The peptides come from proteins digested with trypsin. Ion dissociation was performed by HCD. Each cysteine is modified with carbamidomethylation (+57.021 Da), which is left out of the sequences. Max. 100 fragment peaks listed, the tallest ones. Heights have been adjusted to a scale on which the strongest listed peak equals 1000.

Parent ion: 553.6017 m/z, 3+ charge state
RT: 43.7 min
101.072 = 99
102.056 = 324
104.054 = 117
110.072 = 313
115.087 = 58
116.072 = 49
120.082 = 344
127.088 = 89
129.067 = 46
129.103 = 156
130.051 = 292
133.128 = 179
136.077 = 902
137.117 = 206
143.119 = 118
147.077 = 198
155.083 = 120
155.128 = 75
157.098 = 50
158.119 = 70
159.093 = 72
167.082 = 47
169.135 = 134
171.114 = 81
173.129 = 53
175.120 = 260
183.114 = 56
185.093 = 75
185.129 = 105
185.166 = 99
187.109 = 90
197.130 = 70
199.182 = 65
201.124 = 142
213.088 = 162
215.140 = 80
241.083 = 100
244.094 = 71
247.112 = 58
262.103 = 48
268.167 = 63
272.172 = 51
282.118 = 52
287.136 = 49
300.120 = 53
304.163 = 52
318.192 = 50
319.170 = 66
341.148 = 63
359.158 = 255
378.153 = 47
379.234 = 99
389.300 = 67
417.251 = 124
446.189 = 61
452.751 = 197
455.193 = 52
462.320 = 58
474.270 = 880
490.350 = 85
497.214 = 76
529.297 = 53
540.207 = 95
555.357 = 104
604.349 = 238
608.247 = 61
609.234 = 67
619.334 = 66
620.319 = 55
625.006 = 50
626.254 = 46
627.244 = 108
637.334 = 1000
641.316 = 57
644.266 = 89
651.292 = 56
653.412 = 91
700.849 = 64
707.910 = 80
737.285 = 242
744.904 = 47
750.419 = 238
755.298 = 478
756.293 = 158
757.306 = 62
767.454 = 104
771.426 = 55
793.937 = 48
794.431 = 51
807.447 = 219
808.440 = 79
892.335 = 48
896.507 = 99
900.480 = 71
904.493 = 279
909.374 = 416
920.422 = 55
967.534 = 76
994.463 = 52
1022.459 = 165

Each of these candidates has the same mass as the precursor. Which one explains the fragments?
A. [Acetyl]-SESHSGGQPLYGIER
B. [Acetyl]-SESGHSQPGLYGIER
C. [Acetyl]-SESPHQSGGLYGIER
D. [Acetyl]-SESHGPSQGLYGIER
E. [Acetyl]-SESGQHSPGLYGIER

B: [Acetyl]-SESGHSQPGLYGIER. Matches among the b and y ions: 13 for A, 19 for B, 13 for C, 14 for D and 17 for E.

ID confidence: 99%
Annotated peaks:
175.120 → y(1)
304.163 → y(2)
417.251 → y(3)
474.270 → y(4)
637.334 → y(5)
319.170 → y(5)(2+)
750.419 → y(6)
807.447 → y(7)
904.493 → y(8)
452.751 → y(8)(2+)
700.849 → y(13)(2+)
130.051 → b(1)
540.207 → b(5)
627.244 → b(6)
755.298 → b(7)
378.153 → b(7)(2+)
909.374 → b(9)
455.193 → b(9)(2+)
1022.459 → b(10)
287.136 → y(2)-NH3
620.319 → y(11)-NH3(2+)
241.083 → b(2)-H2O
609.234 → b(6)-H2O
737.285 → b(7)-H2O
446.189 → b(9)-H2O(2+)
102.056 → a(1)
994.463 → a(10)
127.088 → internal PG-CO
143.119 → internal GL-CO
155.083 → internal PG
171.114 → internal GL
268.167 → internal PGL
101.072 → Imm-Q
110.072 → Imm-H
136.077 → Imm-Y